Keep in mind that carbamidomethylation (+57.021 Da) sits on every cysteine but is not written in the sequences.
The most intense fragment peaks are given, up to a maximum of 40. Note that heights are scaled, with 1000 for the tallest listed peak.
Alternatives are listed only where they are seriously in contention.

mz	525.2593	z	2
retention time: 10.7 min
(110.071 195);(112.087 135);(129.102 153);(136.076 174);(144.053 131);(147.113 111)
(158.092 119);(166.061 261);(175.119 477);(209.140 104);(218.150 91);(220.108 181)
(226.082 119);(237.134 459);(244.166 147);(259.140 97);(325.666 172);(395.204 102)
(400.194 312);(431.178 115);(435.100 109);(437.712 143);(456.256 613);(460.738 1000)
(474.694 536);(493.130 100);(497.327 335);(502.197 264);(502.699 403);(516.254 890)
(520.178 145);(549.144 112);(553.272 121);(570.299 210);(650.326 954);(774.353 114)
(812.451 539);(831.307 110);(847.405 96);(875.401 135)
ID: ENRPGGYTR
ID confidence: high
Elemental formula: C43H68N16O15; Monoisotopic mass: 1048.5050 Da; Share of listed intensity explained: 47%; Backbone bonds with an ion: 5 of 8; Observed mass: 1048.504 Da; Termini: one end was not made by the enzyme; Order not shown by the fragments: N2-R3, G5-Y7
Peak annotations:
- y1, 175.119
- y5, 553.272
- y6, 650.326
- y6 2+, 325.666
- y8 2+, 460.738
- b3, 400.194
- b7, 774.353
- b8, 875.401
- y1-NH3, 158.092
- y2-NH3, 259.140
- y7-NH3 2+, 395.204
- b2-H2O, 226.082
- a8, 847.405
- p-H2O 2+, 516.254
- imm(R-NH3), 112.087
- imm(Y), 136.076

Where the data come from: Protein cleavage by trypsin. Recorded with HCD fragmentation (instrument: Orbitrap Exploris 480).